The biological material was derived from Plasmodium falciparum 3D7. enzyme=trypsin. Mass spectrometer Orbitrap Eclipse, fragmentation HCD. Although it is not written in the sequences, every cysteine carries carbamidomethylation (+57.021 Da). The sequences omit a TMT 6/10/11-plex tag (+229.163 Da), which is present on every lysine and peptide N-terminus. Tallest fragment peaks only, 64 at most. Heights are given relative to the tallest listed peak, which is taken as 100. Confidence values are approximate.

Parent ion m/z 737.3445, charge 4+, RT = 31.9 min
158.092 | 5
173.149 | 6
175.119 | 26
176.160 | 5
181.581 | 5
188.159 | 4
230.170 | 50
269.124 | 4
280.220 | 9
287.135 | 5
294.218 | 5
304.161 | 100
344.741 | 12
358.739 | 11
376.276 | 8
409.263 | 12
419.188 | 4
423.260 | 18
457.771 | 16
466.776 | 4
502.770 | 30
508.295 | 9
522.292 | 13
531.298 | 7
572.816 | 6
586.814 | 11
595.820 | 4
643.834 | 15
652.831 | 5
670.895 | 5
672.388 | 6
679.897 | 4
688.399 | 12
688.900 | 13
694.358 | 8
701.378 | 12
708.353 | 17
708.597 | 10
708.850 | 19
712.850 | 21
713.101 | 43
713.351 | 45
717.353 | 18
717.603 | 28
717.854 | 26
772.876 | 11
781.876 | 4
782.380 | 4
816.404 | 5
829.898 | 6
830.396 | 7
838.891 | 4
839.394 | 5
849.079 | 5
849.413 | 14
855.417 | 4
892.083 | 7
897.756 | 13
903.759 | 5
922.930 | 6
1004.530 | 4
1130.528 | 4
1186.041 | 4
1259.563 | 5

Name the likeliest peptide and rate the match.
* KEES(+79.97)EENEENADNNKDER | almost certain

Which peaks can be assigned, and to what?
y1-NH3+ 158.09
y1+ 175.12
intact tag 230.17
y2-NH3+ 287.14
b1++ 294.22
y2+ 304.16
b2++ 358.74
y3+ 419.19
b3++ 423.26
b4-H3PO4++ 457.77
y6++ 502.77
b5-H3PO4++ 522.29
b6-H3PO4++ 586.81
b7-H3PO4++ 643.83
internal DNNK 701.38
b8-H3PO4++ 708.35
b8-H3PO4++ 13C 708.85
p-H3PO4++++ 712.85
p-H3PO4++++ 13C 713.10
p-H3PO4++++ 13C2 713.35
b9-H3PO4++ 772.88
b10-H3PO4++ 829.90
b10-H3PO4++ 13C 830.40
y12++ 838.89
y12++ 13C 839.39
b12-H3PO4++ 922.93
y6+ 1004.53

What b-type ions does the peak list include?
b1, b2 and b3.

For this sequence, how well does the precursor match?
-0.2 ppm, based on a calculated m/z of 737.3447.

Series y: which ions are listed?
y1, y2, y3, y6 and y12.